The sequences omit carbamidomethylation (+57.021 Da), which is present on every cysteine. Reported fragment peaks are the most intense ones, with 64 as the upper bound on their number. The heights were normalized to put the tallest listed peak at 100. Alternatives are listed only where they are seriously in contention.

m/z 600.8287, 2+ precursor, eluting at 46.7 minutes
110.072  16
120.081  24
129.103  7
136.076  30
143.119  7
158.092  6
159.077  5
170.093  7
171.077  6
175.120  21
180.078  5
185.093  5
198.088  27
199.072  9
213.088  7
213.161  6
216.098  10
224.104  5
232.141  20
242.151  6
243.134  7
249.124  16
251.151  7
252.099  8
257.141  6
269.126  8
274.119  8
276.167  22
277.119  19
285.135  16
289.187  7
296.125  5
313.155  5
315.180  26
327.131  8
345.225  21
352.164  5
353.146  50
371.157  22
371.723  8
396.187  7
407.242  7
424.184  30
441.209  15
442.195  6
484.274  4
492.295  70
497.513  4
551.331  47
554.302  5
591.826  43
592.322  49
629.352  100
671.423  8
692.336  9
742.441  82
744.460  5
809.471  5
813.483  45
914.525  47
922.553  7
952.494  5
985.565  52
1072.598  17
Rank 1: QSATALHFLGR
Chance of being right: 99%
Could also be: none
Modifications: none
Molecular formula: C53H85N17O15
Matched intensity: 69%
Cleavages seen: 10 of 10
Protein match: Angiotensinogen (AGT, P01019)
Residues: 458-468
Species: Homo sapiens
Residues the ladder does not order: none
Assigned peaks:
629.352 → y5
742.441 → y6
492.295 → y4
985.565 → y9
592.322 → precursor-NH3++
914.525 → y8
813.483 → y7
591.826 → precursor-H2O++
198.088 → b2-H2O
315.180 → y5++
120.081 → Imm-F
371.157 → b4-NH3
175.120 → y1
345.225 → y3
232.141 → y2
1072.598 → y10
110.072 → Imm-H
285.135 → internal HF
441.209 → b5-H2O
216.098 → b2
199.072 → b2-NH3
692.336 → b7-NH3
371.723 → y6++
269.126 → b3-H2O
407.242 → y7++
251.151 → internal LH
158.092 → y1-NH3
257.141 → internal HF-CO
442.195 → b5-NH3
952.494 → b9-NH3
554.302 → b6-H2O
159.077 → internal SA
484.274 → y9-H2O++

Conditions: The sample was sourced from Homo sapiens. Method used for fragmentation: HCD.